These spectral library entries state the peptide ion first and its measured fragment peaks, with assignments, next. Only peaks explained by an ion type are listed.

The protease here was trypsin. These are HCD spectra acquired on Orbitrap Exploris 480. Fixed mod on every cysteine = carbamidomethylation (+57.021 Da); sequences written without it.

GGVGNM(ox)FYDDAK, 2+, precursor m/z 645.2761
peak 120.080 I=32.46 <immonium F>
peak 129.101 I=100.00 <y1-H2O+>
peak 130.086 I=31.44 <y1-NH3+>
peak 136.075 I=65.45 <immonium Y>
peak 147.112 I=62.52 <y1+>
peak 200.138 I=22.86 <y2-H2O+>
peak 201.122 I=19.23 <y2-NH3+>
peak 218.149 I=41.32 <y2+>
peak 333.176 I=12.45 <y3+>
peak 448.201 I=16.98 <y4+>
peak 611.261 I=23.50 <y5+>
peak 758.330 I=29.21 <y6+>
Estimated probability: 0.99